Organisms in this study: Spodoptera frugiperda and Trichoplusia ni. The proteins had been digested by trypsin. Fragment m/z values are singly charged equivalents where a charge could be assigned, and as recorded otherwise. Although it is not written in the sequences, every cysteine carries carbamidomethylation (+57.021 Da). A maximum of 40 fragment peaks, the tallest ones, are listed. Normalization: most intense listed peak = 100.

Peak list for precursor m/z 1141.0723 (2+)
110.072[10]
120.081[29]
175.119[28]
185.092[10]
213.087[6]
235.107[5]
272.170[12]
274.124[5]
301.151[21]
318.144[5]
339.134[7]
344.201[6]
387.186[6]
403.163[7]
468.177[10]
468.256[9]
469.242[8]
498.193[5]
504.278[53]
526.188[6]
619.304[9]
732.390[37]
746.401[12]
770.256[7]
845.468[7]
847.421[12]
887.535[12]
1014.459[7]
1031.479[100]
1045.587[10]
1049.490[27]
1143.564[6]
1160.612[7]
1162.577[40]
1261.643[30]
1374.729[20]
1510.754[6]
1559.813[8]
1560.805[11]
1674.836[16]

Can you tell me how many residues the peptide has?
20 residues.

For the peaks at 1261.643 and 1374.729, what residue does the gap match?
Subtraction gives 113.086, which matches the residue mass of leucine or isoleucine (L/I) (113.084).

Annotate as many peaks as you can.
120.081 = immonium F | 175.119 = y1 | 235.107 = b2 | 318.144 = b3-H2O | 387.186 = internal TGLD | 504.278 = y4 | 619.304 = y5 | 732.390 = y6 | 847.421 = y7 | 1031.479 = y8-H2O | 1049.490 = y8 | 1162.577 = y9 | 1261.643 = y10 | 1374.729 = y11 | 1559.813 = y13 | 1560.805 = y13 iso1 | 1674.836 = y14

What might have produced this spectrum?
FSTTGLDGQLVIW[+15.9949]DLDSLER (fairly confident)

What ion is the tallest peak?
m/z 1031.479: y8-H2O, the last 8 residues (WDLDSLER), charge 1+ after loss of water.